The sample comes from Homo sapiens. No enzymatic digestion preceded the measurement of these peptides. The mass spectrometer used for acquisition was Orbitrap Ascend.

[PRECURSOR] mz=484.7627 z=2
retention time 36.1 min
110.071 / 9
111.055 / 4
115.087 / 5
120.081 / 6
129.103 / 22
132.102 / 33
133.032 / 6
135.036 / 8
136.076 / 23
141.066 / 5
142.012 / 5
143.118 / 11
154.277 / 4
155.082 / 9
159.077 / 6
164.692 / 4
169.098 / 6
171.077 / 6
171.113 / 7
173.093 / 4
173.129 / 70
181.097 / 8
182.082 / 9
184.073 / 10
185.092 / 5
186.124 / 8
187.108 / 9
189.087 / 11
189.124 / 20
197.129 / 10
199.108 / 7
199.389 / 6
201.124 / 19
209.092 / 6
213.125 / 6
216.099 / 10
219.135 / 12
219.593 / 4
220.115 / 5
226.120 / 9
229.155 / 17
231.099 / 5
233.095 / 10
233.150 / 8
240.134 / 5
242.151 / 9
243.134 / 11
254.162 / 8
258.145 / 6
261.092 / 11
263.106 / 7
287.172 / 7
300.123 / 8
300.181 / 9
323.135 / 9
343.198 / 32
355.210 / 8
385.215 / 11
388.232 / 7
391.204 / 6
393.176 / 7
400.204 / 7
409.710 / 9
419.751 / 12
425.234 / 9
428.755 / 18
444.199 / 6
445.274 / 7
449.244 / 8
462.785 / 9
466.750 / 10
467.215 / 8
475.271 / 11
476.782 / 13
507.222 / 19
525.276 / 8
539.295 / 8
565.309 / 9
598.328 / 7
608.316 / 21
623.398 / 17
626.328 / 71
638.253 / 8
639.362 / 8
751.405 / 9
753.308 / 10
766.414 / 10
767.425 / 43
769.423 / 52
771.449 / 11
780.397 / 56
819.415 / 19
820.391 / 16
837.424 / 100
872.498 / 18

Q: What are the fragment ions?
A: 132.102 y1 | 171.113 a2 | 181.097 b2-H2O | 189.124 y2 | 199.108 b2 | 343.198 y4 | 355.210 b3 | 425.234 y9-H2O²⁺ | 525.276 internal PRPSS | 539.295 b5 | 598.328 a6 | 608.316 b6-H2O | 626.328 b6 | 780.397 b8 | 819.415 b9-H2O | 820.391 b9-NH3 | 837.424 b9

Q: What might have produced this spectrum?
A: TPRPSSPGGL [99%]

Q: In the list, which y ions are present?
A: y1, y2 and y4.

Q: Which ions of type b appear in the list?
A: b2, b3, b5, b6, b8 and b9.